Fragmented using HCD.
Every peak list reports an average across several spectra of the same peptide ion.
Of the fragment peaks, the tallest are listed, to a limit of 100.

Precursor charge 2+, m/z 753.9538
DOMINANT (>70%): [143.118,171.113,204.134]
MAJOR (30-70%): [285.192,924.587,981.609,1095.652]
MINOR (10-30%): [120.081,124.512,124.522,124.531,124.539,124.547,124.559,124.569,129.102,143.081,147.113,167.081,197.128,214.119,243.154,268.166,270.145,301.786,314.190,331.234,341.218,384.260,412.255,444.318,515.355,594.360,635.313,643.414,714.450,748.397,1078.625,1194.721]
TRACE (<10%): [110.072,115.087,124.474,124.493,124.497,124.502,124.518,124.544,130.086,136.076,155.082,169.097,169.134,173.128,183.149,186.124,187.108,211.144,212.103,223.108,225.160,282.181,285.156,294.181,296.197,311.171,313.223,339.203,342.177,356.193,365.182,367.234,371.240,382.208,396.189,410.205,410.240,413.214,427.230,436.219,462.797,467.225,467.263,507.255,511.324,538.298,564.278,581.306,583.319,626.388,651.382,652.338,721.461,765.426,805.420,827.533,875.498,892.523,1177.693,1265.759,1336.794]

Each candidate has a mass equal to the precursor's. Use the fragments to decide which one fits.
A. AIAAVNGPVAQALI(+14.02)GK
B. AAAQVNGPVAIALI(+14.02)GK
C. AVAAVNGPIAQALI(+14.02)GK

C, which is AVAAVNGPIAQALI(+14.02)GK. b and y ion matches: 8 for A, 8 for B and 18 for C.

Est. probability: 99%
Peak identities:
147.113  y1
204.134  y2
331.234  y3
444.318  y4
515.355  y5
643.414  y6
714.450  y7
827.533  y8
924.587  y9
462.797  y9++
981.609  y10
1095.652  y11
1194.721  y12
1265.759  y13
1336.794  y14
171.113  b2
412.255  b5
583.319  b7
129.102  y1-H2O
130.086  y1-NH3
186.124  y2-H2O
187.108  y2-NH3
313.223  y3-H2O
626.388  y6-NH3
1078.625  y11-NH3
1177.693  y12-NH3
143.118  a2
384.260  a5
115.087  AA-CO internal
143.081  AA internal
155.082  GP internal
183.149  PI-CO internal
211.144  PI internal
214.119  VN internal
268.166  GPI internal
282.181  PIA internal
285.156  AVN internal
339.203  GPIA internal
341.218  VAAV internal
342.177  AVNG internal
356.193  AAVN internal
382.208  NGPI internal
410.240  PIAQ internal
594.360  PIAQAL internal